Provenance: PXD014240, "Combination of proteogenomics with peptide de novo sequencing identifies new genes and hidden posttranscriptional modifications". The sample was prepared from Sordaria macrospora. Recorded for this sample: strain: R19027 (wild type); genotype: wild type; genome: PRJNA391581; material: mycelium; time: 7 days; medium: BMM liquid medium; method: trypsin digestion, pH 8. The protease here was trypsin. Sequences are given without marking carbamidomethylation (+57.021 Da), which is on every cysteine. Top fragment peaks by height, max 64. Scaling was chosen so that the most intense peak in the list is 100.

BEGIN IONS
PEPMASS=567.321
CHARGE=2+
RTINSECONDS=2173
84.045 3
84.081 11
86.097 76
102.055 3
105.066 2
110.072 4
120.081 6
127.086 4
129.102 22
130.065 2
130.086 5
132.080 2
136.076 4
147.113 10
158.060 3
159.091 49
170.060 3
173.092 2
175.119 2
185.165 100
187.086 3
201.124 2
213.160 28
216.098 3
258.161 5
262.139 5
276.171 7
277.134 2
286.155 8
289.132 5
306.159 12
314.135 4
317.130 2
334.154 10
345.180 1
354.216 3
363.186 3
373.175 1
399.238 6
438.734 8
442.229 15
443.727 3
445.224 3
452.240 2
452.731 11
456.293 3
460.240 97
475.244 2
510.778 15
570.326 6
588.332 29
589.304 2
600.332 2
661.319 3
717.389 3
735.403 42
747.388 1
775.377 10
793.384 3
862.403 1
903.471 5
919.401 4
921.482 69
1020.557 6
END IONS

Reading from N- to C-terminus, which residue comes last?
Lysine [K].

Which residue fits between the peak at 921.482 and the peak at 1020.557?
They sit 99.075 apart, and that matches valine (V) (residue mass 99.068).

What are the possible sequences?
IVWFKPTDK (confident, 99%)

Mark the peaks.
a2 at 185.17; y4 at 460.24; imm. L/I at 86.10; y7 at 921.48; imm. W at 159.09; y6 at 735.40; y5 at 588.33; b2 at 213.16; y1-H2O at 129.10; y4-H2O at 442.23; y8 2+ at 510.78; int WF-CO at 306.16; y7-NH3 2+ at 452.73; imm. K-NH3 at 84.08; int WF at 334.15; y1 at 147.11; y5-NH3 2+ at 286.16; int FK at 276.17; b3 at 399.24; y5-H2O at 570.33; imm. F at 120.08; y8 at 1020.56; y1-NH3 at 130.09; y2 at 262.14; y7-H2O at 903.47; int PTD at 314.14; y6-H2O at 717.39; y3 at 363.19; y7-H2O 2+ at 452.24; y3-H2O at 345.18